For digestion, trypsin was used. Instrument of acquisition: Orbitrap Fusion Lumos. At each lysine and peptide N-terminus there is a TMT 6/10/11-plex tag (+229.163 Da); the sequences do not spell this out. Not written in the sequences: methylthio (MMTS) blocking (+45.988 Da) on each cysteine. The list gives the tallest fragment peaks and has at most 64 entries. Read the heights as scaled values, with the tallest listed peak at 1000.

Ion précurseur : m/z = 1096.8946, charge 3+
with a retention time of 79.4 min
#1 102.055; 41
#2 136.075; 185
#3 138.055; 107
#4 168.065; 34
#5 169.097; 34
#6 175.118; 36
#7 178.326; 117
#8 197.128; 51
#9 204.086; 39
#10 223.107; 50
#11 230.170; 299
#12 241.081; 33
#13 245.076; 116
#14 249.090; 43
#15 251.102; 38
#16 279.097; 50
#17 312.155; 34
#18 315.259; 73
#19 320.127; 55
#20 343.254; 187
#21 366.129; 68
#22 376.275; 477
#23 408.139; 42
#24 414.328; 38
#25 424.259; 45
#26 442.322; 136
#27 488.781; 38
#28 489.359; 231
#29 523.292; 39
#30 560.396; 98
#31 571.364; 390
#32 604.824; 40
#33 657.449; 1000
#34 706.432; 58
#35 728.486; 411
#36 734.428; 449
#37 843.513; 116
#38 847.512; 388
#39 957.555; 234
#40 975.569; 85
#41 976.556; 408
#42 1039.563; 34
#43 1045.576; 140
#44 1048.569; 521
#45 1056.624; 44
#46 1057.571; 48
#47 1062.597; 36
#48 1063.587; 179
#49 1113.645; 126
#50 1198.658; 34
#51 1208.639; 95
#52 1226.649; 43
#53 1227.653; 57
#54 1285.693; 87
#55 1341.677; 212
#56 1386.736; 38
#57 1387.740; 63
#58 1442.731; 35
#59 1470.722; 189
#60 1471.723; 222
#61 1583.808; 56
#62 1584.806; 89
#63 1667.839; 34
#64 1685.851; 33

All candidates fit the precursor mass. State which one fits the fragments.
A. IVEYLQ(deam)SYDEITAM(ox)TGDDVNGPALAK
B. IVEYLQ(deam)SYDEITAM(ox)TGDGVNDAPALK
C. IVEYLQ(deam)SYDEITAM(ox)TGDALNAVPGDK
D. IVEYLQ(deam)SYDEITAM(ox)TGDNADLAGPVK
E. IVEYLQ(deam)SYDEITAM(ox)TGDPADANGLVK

Candidate B.

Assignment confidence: high, 99%
Peak annotations: 102.055 -> imm(E), 136.075 -> imm(Y), 169.097 -> internal-AP, 223.107 -> internal-SY-CO, 230.170 -> cleaved tag, 245.076 -> internal-DE, 249.090 -> internal-M(ox)T, 251.102 -> internal-SY, 279.097 -> internal-YD, 315.259 -> a1, 320.127 -> internal-TAM(ox), 343.254 -> b1, 366.129 -> internal-SYD, 376.275 -> y1, 408.139 -> internal-YDE, 414.328 -> a2, 442.322 -> b2, 489.359 -> y2, 560.396 -> y3, 571.364 -> b3, 657.449 -> y4, 706.432 -> a4, 728.486 -> y5, 734.428 -> b4, 843.513 -> y6, 847.512 -> b5, 957.555 -> y7, 976.556 -> b6, 1045.576 -> b7-H2O, 1056.624 -> y8, 1063.587 -> b7, 1113.645 -> y9, 1198.658 -> a8, 1208.639 -> b8-H2O, 1226.649 -> b8, 1227.653 -> b8 M+1, 1285.693 -> y11, 1341.677 -> b9, 1386.736 -> y12, 1387.740 -> y12 M+1, 1442.731 -> a10, 1470.722 -> b10, 1471.723 -> b10 M+1, 1583.808 -> b11, 1584.806 -> b11 M+1